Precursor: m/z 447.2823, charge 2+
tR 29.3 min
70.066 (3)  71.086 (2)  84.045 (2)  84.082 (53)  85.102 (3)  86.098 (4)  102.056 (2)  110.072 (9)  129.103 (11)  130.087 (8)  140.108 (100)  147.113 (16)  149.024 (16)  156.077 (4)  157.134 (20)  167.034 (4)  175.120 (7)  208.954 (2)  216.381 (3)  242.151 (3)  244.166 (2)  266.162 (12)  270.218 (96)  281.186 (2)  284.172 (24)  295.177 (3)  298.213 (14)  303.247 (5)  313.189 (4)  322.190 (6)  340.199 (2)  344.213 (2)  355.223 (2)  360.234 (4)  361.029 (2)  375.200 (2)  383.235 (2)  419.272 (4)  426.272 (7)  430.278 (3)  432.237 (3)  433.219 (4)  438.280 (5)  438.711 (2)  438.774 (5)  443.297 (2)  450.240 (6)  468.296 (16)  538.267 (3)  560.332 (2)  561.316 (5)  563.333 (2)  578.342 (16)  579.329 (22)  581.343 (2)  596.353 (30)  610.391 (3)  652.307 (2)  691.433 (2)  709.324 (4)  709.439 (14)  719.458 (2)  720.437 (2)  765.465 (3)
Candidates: {"K(+56.03)LQALHK": 0.90}
Modifications: propionylation on K1; Molecular formula: C41H72N12O10; Calculated mass: 892.5494 Da; Precursor mass error: +0.7 ppm; Explained intensity: 62%; Backbone bonds with an ion: 5 of 6; Species: Homo sapiens; Residues whose order the peaks leave open: A4-L5
Matched peaks:
* 270.22 = a2
* 84.08 = immonium K-NH3
* 596.35 = y5
* 284.17 = y2
* 579.33 = y5-NH3
* 157.13 = a1
* 147.11 = y1
* 468.30 = y4
* 709.44 = y6
* 298.21 = b2
* 266.16 = y2-H2O
* 129.10 = y1-H2O
* 110.07 = immonium H
* 130.09 = y1-NH3
* 426.27 = b3
* 322.19 = int. ALH
* 438.77 = precursor-NH3++
* 438.28 = precursor-H2O++
* 86.10 = immonium L/I
* 313.19 = int. LQA
* 610.39 = b5
* 242.15 = int. LQ
* 84.05 = immonium Q-NH3
* 281.19 = b2-NH3
* 355.22 = y6++

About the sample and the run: The origin of the sample is Homo sapiens. The proteins had been digested by trypsin. Instrument: Q Exactive HF; fragmentation: HCD.